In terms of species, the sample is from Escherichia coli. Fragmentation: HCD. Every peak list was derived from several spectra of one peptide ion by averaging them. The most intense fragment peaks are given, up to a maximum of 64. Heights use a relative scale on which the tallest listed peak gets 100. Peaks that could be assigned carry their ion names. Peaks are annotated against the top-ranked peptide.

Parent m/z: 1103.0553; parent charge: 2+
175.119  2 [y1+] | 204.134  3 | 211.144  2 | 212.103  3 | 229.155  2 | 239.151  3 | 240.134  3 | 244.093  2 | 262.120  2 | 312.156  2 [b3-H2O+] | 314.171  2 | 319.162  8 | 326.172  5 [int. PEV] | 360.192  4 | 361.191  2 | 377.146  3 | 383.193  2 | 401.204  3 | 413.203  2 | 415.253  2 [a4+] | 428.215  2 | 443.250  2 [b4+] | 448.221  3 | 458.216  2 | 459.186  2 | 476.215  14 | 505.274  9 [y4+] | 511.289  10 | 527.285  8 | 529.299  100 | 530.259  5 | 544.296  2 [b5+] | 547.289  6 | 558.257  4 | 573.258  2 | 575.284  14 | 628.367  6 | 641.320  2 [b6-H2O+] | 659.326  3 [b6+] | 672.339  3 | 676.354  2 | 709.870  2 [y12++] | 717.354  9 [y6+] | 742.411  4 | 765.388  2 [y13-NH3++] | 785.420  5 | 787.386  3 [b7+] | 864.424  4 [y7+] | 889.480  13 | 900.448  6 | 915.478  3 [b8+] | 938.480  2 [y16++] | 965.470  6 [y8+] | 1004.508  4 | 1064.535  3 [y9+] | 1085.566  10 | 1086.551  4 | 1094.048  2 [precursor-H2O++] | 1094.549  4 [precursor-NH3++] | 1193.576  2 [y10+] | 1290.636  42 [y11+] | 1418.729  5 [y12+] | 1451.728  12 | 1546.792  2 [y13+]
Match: ITDLTDQKPEVTFPDTQTR [0.99]
Modifications: none; Molecular formula: C95H153N25O35; Matched intensity: 29%; Bond coverage: 13 of 18